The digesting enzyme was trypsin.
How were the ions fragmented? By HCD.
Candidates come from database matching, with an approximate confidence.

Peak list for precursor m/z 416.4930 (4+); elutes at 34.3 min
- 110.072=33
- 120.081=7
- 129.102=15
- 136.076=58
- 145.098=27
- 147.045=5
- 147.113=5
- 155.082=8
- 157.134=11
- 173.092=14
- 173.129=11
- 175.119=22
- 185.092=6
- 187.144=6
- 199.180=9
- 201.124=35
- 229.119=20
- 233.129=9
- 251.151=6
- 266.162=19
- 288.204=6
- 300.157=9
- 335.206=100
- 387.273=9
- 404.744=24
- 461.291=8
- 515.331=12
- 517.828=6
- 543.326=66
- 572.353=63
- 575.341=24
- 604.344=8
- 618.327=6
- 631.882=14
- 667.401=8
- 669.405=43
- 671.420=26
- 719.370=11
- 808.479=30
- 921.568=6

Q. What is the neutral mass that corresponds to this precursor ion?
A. 1661.943 Da. Working: subtract the proton mass 1.00728 from the m/z, then multiply by 4.

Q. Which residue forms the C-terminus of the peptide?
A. Arginine [R].

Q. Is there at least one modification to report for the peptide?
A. Modifications to report: none.

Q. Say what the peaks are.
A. {"y1 +R": 175.12, "y2 +I": 288.20, "y5 +PTG": 543.33, "y6 +K": 671.42, "y7 +H": 808.48, "y7++": 404.74, "y8 +I": 921.57, "y8++": 461.29, "y9++ +L": 517.83, "y10++ +D": 575.34, "y11++ +I": 631.88, "y12++ +A": 667.40, "b2 +VE": 229.12, "a2": 201.12, "int TA-CO": 145.10, "int TA-H2O": 155.08, "int TA": 173.09, "int IH": 251.15, "int HK": 266.16, "int AID": 300.16, "H immonium": 110.07}

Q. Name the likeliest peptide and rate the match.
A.
1. VETAIDLIHKPTGIR (99%)